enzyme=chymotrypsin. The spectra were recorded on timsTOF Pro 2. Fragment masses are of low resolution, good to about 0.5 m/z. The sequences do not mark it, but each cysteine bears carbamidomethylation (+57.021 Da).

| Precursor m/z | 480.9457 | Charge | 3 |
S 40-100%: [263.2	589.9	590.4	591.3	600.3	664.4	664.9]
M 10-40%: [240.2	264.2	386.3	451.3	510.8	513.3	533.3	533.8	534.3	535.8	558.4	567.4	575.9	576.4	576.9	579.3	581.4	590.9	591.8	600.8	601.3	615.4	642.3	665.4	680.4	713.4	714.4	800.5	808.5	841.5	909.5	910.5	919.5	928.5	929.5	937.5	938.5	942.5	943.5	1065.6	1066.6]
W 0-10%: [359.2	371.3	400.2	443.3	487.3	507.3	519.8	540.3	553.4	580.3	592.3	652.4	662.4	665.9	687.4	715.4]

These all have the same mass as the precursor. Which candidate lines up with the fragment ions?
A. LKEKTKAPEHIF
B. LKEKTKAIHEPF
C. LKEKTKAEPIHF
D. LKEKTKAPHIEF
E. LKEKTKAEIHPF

E, sequence LKEKTKAEIHPF.

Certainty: near certain
Explained peaks: 263.2 [y2+], 371.3 [b3+], 513.3 [y4+], 535.8 [y9++], 589.9 [b10++], 600.3 [b5+ or y10++], 642.3 [y5+], 664.4 [y11++], 713.4 [y6+], 714.4 [y6+ iso1], 841.5 [y7+], 928.5 [b8+], 942.5 [y8+], 943.5 [y8+ iso1]